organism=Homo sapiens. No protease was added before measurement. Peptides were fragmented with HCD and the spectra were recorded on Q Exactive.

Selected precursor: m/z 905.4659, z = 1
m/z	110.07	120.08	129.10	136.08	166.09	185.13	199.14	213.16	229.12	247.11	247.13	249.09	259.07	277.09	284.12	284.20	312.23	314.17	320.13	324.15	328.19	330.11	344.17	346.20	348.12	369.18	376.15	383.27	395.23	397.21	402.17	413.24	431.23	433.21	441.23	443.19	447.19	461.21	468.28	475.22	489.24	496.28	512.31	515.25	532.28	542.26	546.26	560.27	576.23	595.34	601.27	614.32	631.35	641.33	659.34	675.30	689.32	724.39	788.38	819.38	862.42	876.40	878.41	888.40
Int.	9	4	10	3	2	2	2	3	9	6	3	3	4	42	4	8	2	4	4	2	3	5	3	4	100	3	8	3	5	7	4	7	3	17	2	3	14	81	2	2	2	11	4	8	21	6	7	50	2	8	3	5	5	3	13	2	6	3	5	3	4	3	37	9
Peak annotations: 247.13 y2 | 346.20 y3 | 277.09 b2 | 348.12 b3 | 461.21 b4 | 560.27 b5 | 659.34 b6 | 788.38 b7 | 229.12 y2-H2O | 328.19 y3-H2O | 284.12 b3-CH4SO | 397.21 b4-CH4SO | 443.19 b4-H2O | 496.28 b5-CH4SO | 542.26 b5-H2O | 595.34 b6-CH4SO | 641.33 b6-H2O | 724.39 b7-CH4SO | 249.09 a2 | 320.13 a3 | 433.21 a4 | 532.28 a5 | 631.35 a6 | 185.13 AL internal | 199.14 VV internal | 213.16 LV internal | 284.20 ALV internal | 312.23 LVV internal | 314.17 EAL internal | 383.27 ALVV internal | 413.24 EALV internal
Peptide call: M[Oxidation]EALVVEV
Estimated probability: 99%
Competing matches: nothing close
Modifications: oxidation on M1
Precursor error: +1.2 ppm
Intensity explained: 71%
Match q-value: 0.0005
Source protein: ATP-dependent RNA helicase A (DHX9, Q08211)
Location: 1107-1114
Species: Homo sapiens